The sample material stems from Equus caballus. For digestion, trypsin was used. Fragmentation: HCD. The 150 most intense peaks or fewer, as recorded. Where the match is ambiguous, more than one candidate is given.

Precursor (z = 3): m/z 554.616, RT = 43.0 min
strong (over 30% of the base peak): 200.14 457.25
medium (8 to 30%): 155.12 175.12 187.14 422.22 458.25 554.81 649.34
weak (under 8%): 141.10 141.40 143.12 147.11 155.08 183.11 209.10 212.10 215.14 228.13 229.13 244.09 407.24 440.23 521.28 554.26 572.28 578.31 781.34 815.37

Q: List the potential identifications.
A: NIVNHAVVNEDPNAR, almost certain, 99%

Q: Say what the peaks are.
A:
- y1, 175.12
- a2, 200.14
- int(HA), 209.10
- int(PN), 212.10
- b2, 228.13
- y4^2, 229.13
- int(NE), 244.09
- int(HAVV), 407.24
- int(VNHA), 422.22
- y4-NH3, 440.23
- y4, 457.25
- y4 iso1, 458.25
- y5, 572.28
- b5, 578.31
- b6, 649.34
- y7, 815.37

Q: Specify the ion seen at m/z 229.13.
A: The peak at m/z 229.13 is the ion y4^2, which here means the last 4 residues (PNAR), charge 2+.